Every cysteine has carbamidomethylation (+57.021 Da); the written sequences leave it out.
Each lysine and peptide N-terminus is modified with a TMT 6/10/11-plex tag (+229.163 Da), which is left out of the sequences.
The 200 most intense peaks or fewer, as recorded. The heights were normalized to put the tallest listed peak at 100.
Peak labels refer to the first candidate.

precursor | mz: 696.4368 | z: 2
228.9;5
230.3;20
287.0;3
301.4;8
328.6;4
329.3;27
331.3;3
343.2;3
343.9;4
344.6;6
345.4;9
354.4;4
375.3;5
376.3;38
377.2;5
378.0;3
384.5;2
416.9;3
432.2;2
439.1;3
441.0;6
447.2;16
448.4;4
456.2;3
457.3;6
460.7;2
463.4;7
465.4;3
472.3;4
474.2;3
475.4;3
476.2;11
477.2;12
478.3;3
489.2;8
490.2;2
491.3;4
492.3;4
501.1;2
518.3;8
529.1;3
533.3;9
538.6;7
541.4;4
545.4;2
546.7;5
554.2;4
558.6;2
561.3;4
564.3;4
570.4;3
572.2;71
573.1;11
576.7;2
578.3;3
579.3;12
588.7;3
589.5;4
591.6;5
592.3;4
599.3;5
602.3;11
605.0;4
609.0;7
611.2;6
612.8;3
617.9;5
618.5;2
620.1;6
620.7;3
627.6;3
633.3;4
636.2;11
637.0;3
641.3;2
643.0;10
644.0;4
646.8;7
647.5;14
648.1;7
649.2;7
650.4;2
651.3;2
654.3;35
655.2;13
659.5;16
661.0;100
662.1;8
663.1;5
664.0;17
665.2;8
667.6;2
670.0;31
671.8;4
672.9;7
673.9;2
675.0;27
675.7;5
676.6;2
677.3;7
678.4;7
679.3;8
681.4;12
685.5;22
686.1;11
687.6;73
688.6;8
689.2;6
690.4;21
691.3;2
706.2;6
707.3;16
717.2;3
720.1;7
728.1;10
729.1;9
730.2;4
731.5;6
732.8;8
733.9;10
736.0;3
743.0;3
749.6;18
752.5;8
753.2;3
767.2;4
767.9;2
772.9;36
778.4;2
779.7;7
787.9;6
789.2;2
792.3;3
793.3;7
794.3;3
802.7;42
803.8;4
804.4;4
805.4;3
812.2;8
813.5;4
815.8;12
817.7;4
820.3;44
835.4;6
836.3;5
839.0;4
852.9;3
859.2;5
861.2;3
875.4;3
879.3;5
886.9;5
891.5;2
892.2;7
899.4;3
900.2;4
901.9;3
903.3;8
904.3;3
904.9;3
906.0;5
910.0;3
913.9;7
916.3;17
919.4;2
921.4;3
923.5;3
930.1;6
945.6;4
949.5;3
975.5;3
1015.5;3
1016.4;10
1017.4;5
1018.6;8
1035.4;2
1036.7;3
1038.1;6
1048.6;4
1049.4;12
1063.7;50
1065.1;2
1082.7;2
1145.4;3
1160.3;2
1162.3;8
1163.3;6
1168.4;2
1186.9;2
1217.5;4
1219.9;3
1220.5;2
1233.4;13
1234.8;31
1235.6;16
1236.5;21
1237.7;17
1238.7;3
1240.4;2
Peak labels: 329.3 b1, 376.3 y1, 377.2 y1 13C, 476.2 b2, 533.3 b3, 572.2 y3, 573.1 y3 13C, 602.3 b4-H2O, 685.5 y4, 687.6 precursor-H2O++, 707.3 b5, 820.3 b6, 1016.4 b8, 1017.4 b8 13C, 1063.7 y8
Plausible peptides:
1. VFGSSLPVK [firm, 99%]
Formula: C60[13C]8H112N12[15N]2O16
Intensity explained: 24%
Bonds covered: 6 of 8
Protein's organism: Mus musculus
Order not fixed by the main ion series: P7-V8

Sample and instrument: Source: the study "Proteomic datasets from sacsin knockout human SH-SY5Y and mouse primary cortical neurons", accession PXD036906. The sample analysed here came from Mus musculus. enzyme=trypsin. Fragmentation method: CID. Low-resolution MS/MS; allow 0.5 m/z on fragment masses.